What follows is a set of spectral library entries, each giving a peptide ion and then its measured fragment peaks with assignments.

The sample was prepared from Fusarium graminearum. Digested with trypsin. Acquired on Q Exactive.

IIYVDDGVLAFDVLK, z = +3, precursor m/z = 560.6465
```
x:120.08, abundance:45, annotation:imm. F
x:121.10, abundance:11
x:123.08, abundance:20
x:129.10, abundance:33, annotation:y1-H2O
x:130.09, abundance:29, annotation:y1-NH3
x:133.09, abundance:13
x:134.99, abundance:21
x:136.07, abundance:12
x:136.08, abundance:67, annotation:imm. Y
x:147.11, abundance:28, annotation:y1
x:151.08, abundance:13
x:153.09, abundance:12
x:157.13, abundance:43, annotation:internal-LA-CO
x:165.09, abundance:13
x:169.09, abundance:23
x:173.13, abundance:15
x:175.12, abundance:14
x:179.11, abundance:18
x:185.13, abundance:40, annotation:internal-LA
x:185.16, abundance:26
x:199.18, abundance:49, annotation:a2
x:204.33, abundance:14
x:205.12, abundance:13
x:210.03, abundance:20
x:227.18, abundance:44, annotation:b2
x:235.14, abundance:48, annotation:internal-YV-CO
x:244.09, abundance:15
x:260.20, abundance:38, annotation:y2
x:263.14, abundance:14, annotation:internal-YV
x:277.16, abundance:16, annotation:internal-IY
x:283.17, abundance:15
x:298.14, abundance:16
x:334.14, abundance:25, annotation:internal-AFD
x:359.27, abundance:20, annotation:y3
x:362.17, abundance:21, annotation:internal-FDV
x:387.15, abundance:28, annotation:internal-VDDG
x:390.24, abundance:17, annotation:b3
x:397.30, abundance:17
x:401.17, abundance:25
x:433.21, abundance:23, annotation:internal-AFDV
x:621.37, abundance:80, annotation:y5
x:662.36, abundance:18
x:663.30, abundance:20
x:692.40, abundance:100, annotation:y6
x:772.44, abundance:27
x:805.48, abundance:60, annotation:y7
x:1109.71, abundance:24
x:1228.59, abundance:23
x:1530.18, abundance:22
```
Posterior probability: 99%

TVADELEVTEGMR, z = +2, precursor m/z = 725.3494
```
x:101.07, abundance:9
x:102.06, abundance:9, annotation:imm. E
x:110.07, abundance:5
x:115.09, abundance:3
x:120.08, abundance:18
x:128.11, abundance:5
x:129.07, abundance:5
x:129.10, abundance:17
x:130.09, abundance:5
x:136.08, abundance:7
x:143.12, abundance:3, annotation:internal-VA-CO
x:147.11, abundance:8
x:157.13, abundance:3
x:158.09, abundance:3, annotation:y1-NH3
x:161.09, abundance:3
x:171.08, abundance:4
x:171.11, abundance:3, annotation:internal-VA
x:173.13, abundance:100, annotation:a2
x:175.12, abundance:18, annotation:y1
x:178.05, abundance:5
x:187.07, abundance:10, annotation:internal-AD
x:187.14, abundance:3
x:197.13, abundance:3
x:201.12, abundance:45, annotation:b2
x:210.03, abundance:4
x:215.14, abundance:4
x:230.11, abundance:3
x:240.10, abundance:4
x:245.08, abundance:4, annotation:internal-DE
x:254.15, abundance:5, annotation:b3-H2O
x:272.16, abundance:6, annotation:b3
x:316.11, abundance:10, annotation:internal-ADE
x:361.24, abundance:3
x:363.18, abundance:14, annotation:y3
x:387.19, abundance:6, annotation:b4
x:399.15, abundance:3
x:429.20, abundance:4
x:492.23, abundance:6, annotation:y4
x:498.22, abundance:4, annotation:b5-H2O
x:516.23, abundance:3, annotation:b5
x:593.27, abundance:17, annotation:y5
x:602.36, abundance:9
x:633.57, abundance:3
x:637.37, abundance:3
x:692.34, abundance:29, annotation:y6
x:717.39, abundance:10
x:736.43, abundance:3
x:745.38, abundance:4
x:803.37, abundance:4, annotation:y7-H2O
x:804.42, abundance:10
x:821.38, abundance:40, annotation:y7
x:844.45, abundance:3
x:905.47, abundance:10
x:934.47, abundance:29, annotation:y8
x:987.50, abundance:5
x:993.53, abundance:3
x:1045.50, abundance:3, annotation:y9-H2O
x:1063.51, abundance:15, annotation:y9
x:1064.53, abundance:9
x:1178.54, abundance:25, annotation:y10
x:1192.60, abundance:3
x:1231.55, abundance:3
x:1249.58, abundance:55, annotation:y11
x:1251.57, abundance:5
```
Posterior probability: 99%

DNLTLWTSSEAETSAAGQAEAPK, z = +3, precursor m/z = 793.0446
```
x:171.08, abundance:6
x:175.12, abundance:10
x:185.06, abundance:8
x:201.09, abundance:13, annotation:internal-EA
x:202.08, abundance:9, annotation:a2
x:212.07, abundance:8, annotation:b2-H2O
x:213.05, abundance:9, annotation:b2-NH3
x:215.14, abundance:10, annotation:internal-LT
x:223.11, abundance:21
x:226.16, abundance:10, annotation:y2-H2O
x:230.08, abundance:90, annotation:b2
x:243.13, abundance:9
x:244.17, abundance:66, annotation:y2
x:251.10, abundance:19
x:257.12, abundance:7, annotation:internal-AGQ
x:288.12, abundance:7, annotation:internal-SEA
x:315.17, abundance:7, annotation:a3
x:315.20, abundance:37, annotation:y3
x:328.16, abundance:7, annotation:internal-AAGQ
x:343.16, abundance:29, annotation:b3
x:361.18, abundance:6
x:364.19, abundance:10
x:409.17, abundance:24
x:426.20, abundance:61, annotation:b4-H2O
x:427.19, abundance:16
x:440.18, abundance:7
x:444.20, abundance:26
x:457.21, abundance:11
x:458.19, abundance:6
x:493.23, abundance:7
x:494.27, abundance:6
x:515.28, abundance:20, annotation:y5
x:522.26, abundance:8
x:528.25, abundance:9
x:539.28, abundance:38, annotation:b5-H2O
x:557.29, abundance:12, annotation:b5
x:587.22, abundance:7
x:604.31, abundance:12
x:605.23, abundance:7
x:629.33, abundance:19
x:643.34, abundance:8, annotation:y6
x:700.36, abundance:100, annotation:y7
x:726.35, abundance:12, annotation:b6-NH3
x:743.38, abundance:16, annotation:b6
x:771.40, abundance:92, annotation:y8
x:791.33, abundance:7
x:810.40, abundance:11
x:827.39, abundance:7, annotation:b7-NH3
x:842.44, abundance:41, annotation:y9
x:844.42, abundance:11, annotation:b7
x:847.39, abundance:25
x:909.47, abundance:8
x:919.43, abundance:19
x:929.47, abundance:42, annotation:y10
x:957.47, abundance:9
x:978.43, abundance:24
x:980.51, abundance:11
x:1030.52, abundance:37, annotation:y11
x:1091.52, abundance:18
x:1141.55, abundance:7, annotation:y12-H2O
x:1159.56, abundance:18, annotation:y12
x:1220.56, abundance:18
x:1230.60, abundance:14, annotation:y13
x:1534.72, abundance:7
```
Posterior probability: 99%

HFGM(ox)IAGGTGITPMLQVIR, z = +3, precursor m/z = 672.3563
```
x:143.12, abundance:5
x:153.10, abundance:5
x:159.09, abundance:4
x:175.12, abundance:9, annotation:y1
x:198.09, abundance:5
x:200.14, abundance:9, annotation:internal-QV-CO
x:201.11, abundance:8, annotation:internal-PM-CO
x:201.12, abundance:3
x:204.14, abundance:3
x:215.14, abundance:6, annotation:internal-IT
x:228.13, abundance:5, annotation:internal-QV
x:229.10, abundance:8, annotation:internal-PM
x:245.13, abundance:3, annotation:internal-ML
x:257.14, abundance:5, annotation:a2
x:261.16, abundance:3
x:271.18, abundance:3, annotation:y2-NH3
x:272.16, abundance:5, annotation:internal-TGI
x:285.14, abundance:9, annotation:b2
x:288.20, abundance:4, annotation:y2
x:316.16, abundance:3
x:319.16, abundance:5
x:327.20, abundance:3
x:337.16, abundance:5, annotation:b6++
x:387.27, abundance:4, annotation:y3
x:428.76, abundance:19, annotation:y7++
x:435.70, abundance:6, annotation:b9-H2O++
x:450.21, abundance:5
x:464.21, abundance:5, annotation:b10-H2O++
x:470.24, abundance:3, annotation:internal-PMLQ
x:479.28, abundance:7, annotation:y8++
x:489.19, abundance:12, annotation:b4
x:498.31, abundance:3, annotation:y4-NH3
x:515.33, abundance:12, annotation:y4
x:569.32, abundance:4, annotation:internal-PMLQV
x:574.28, abundance:4, annotation:a5
x:580.29, abundance:4, annotation:b12++
x:602.28, abundance:13, annotation:b5
x:609.32, abundance:4, annotation:b6-CH4SO
x:628.42, abundance:21, annotation:y5
x:730.34, abundance:5, annotation:b7
x:759.46, abundance:20, annotation:y6
x:787.36, abundance:6, annotation:b8
x:812.40, abundance:3
x:824.41, abundance:5
x:839.50, abundance:3, annotation:y7-NH3
x:856.51, abundance:100, annotation:y7
x:881.43, abundance:10, annotation:b10-CH4SO
x:888.41, abundance:4, annotation:b9
x:901.41, abundance:3
x:913.53, abundance:5
x:926.50, abundance:5
x:927.42, abundance:8, annotation:b10-H2O
x:945.43, abundance:31, annotation:b10
x:957.56, abundance:23, annotation:y8
x:966.53, abundance:3
x:994.52, abundance:6, annotation:b11-CH4SO
x:1030.52, abundance:3, annotation:a11
x:1058.51, abundance:9, annotation:b11
x:1070.62, abundance:3, annotation:y9
x:1071.64, abundance:3
x:1077.55, abundance:3
x:1127.66, abundance:4, annotation:y10
x:1160.56, abundance:4
x:1715.75, abundance:3
```
Posterior probability: 99%